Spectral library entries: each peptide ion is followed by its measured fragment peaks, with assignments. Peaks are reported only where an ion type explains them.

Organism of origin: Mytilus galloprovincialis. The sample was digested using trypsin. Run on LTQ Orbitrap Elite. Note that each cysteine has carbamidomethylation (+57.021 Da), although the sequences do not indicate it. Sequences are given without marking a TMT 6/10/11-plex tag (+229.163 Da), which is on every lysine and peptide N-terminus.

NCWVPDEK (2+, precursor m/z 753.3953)
BEGIN PEAKS
230.170|100 = whole tag
717.399|93 = y4
690.324|57 = b3
504.244|43 = b2
662.328|39 = a3
505.318|34 = y2
789.392|33 = b4
376.276|28 = y1
476.249|22 = a2
816.468|16 = y5
344.213|15 = b1
761.398|15 = a4
316.219|7 = a1
620.342|5 = y3
1001.467|4 = b6
772.361|4 = b4-NH3
159.092|3 = imm(W)
487.307|3 = y2-H2O
END PEAKS
Certainty: 99%

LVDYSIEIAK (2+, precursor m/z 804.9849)
BEGIN PEAKS
230.170|100 = whole tag
557.350|68 = b3
1049.574|58 = b7
807.444|42 = b5
343.254|42 = b1
315.259|30 = a1
376.276|27 = y1
447.312|23 = y2
689.439|23 = y4
920.528|19 = b6
1162.658|19 = b8
1167.642|19 = y8
720.412|19 = b4
442.323|18 = b2
1052.621|17 = y7
889.557|15 = y6
560.397|14 = y3
1266.716|13 = y9
892.533|10 = a6
802.521|10 = y5
1233.682|9 = b9
1021.571|9 = a7
789.436|9 = b5-H2O
136.076|7 = imm(Y)
779.448|6 = a5
692.417|6 = a4
902.514|5 = b6-H2O
251.102|4 = int(YS)
414.327|3 = a2
366.129|3 = int(DYS)
671.426|3 = y4-H2O
348.120|3 = int(DYS-H2O)
201.123|3 = int(SI)
378.167|1 = int(VDY)
330.165|1 = int(SIE)
END PEAKS
Certainty: 99%

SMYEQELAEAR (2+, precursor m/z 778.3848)
BEGIN PEAKS
997.452|100 = b6
230.170|73 = whole tag
175.120|62 = y1
868.409|54 = b5
1239.563|40 = y10
317.203|33 = b1
740.349|29 = b4
448.245|25 = b2
246.157|22 = y2
816.420|18 = y7
136.076|17 = imm(Y)
559.323|17 = y5
289.209|16 = a1
611.311|16 = b3
158.092|12 = y1-NH3
END PEAKS
Certainty: 99%

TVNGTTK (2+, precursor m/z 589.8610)
BEGIN PEAKS
230.170|100 = whole tag
749.433|43 = y5
331.218|31 = b1
635.391|28 = y4
376.276|23 = y1
848.503|22 = y6
303.223|16 = a1
430.286|16 = b2
803.443|12 = b6
477.324|11 = y2
544.330|11 = b3
702.399|10 = b5
402.290|9 = a2
601.349|9 = b4
674.403|6 = a5
516.336|5 = a3
END PEAKS
Certainty: 99%